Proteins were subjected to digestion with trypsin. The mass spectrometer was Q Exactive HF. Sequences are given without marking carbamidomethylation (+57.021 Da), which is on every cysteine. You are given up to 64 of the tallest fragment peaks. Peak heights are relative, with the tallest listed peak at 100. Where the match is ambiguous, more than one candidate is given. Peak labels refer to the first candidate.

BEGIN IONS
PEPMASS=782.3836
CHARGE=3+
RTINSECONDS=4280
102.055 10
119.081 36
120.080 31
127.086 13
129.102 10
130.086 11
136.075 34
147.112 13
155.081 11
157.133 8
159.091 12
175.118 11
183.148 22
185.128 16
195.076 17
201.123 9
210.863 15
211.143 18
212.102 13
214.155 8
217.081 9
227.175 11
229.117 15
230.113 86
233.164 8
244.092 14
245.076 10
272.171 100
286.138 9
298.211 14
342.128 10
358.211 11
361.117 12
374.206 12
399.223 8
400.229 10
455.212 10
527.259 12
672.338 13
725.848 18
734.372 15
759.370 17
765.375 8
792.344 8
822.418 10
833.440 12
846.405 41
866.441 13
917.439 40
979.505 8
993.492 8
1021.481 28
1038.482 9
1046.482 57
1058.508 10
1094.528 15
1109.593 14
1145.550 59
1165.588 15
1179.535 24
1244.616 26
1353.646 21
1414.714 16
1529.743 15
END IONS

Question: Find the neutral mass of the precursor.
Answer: Neutral mass = 3 × (m/z − 1.00728) = 2344.129 Da.

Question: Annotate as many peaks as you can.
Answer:
m/z 175.12: y1 +R
m/z 672.34: y6
m/z 759.37: y7 +S
m/z 846.41: y8 +S
m/z 917.44: y9 +A
m/z 1046.48: y10 +E
m/z 1145.55: y11 +V
m/z 1244.62: y12 +V
m/z 1414.71: y14 +GL
m/z 1529.74: y15 +D
m/z 765.38: y15++
m/z 1058.51: y20++
m/z 230.11: b2 +TQ
m/z 212.10: b2-H2O
m/z 286.14: LDG internal
m/z 361.12: MND internal
m/z 399.22: LLDG internal
m/z 102.06: E immonium

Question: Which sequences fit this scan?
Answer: TQMNDLLDGLVVEASSGTHTTR
Confidence in the match: confident, 99%
Probable co-eluting peptide: GGPPFAFVEFEDPR/2 at m/z 782.88, with y2 272.17, b6 527.26, y6 792.34, y8 1038.48, y11 1353.65